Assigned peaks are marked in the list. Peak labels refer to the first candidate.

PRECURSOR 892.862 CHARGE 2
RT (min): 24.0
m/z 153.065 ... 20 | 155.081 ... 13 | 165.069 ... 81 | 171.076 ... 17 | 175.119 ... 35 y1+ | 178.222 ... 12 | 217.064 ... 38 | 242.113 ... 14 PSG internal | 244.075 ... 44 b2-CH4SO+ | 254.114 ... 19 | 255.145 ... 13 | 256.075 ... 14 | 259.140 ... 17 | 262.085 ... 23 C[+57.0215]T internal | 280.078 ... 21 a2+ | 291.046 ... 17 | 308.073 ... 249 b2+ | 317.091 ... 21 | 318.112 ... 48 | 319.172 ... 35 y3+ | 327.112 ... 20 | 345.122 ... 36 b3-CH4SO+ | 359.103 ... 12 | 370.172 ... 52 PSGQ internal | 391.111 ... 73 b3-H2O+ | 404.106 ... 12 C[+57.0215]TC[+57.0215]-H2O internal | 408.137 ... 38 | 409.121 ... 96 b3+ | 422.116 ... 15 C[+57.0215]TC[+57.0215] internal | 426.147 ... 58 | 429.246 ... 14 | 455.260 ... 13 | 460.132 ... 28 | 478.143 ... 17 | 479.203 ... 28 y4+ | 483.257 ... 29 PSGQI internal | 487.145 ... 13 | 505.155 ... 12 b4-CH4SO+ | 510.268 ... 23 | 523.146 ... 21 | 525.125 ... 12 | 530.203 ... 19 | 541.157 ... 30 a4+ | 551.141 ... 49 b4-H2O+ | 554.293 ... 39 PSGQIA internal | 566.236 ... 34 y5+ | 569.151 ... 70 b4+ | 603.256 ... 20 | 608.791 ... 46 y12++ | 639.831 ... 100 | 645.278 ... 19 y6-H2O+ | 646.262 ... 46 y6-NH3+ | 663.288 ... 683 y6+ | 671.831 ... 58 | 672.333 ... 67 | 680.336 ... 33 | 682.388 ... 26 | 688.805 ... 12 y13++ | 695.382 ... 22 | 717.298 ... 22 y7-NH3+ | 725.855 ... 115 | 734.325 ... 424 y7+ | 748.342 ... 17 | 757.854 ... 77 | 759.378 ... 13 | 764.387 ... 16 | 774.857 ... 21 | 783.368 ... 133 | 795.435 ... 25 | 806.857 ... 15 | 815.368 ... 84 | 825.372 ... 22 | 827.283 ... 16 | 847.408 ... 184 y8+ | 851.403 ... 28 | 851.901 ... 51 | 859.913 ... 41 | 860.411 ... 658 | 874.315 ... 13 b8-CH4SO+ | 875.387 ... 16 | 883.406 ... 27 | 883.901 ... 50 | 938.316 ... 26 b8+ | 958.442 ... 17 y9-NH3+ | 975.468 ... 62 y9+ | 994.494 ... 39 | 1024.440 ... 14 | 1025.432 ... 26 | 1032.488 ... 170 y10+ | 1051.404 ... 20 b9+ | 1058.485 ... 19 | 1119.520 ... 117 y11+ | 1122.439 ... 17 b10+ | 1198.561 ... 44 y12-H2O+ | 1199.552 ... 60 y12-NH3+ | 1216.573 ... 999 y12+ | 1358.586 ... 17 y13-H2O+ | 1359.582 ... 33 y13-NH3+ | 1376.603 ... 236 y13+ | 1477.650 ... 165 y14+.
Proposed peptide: M[+15.9949]C[+57.0215]TC[+57.0215]PSGQIAPSC[+57.0215]GSR
Posterior probability: 99%
Could also be: none
Mods: oxidation on M1, carbamidomethylation on C2, carbamidomethylation on C4 and carbamidomethylation on C13
Elemental formula: C67H113N23O26S4
Organism: Homo sapiens
Specificity: one end was not made by the enzyme

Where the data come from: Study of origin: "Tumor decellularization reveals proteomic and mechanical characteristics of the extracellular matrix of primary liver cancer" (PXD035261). Sample from Homo sapiens. Protease: trypsin. Peptides were fragmented with HCD and the spectra were recorded on Orbitrap Fusion Lumos.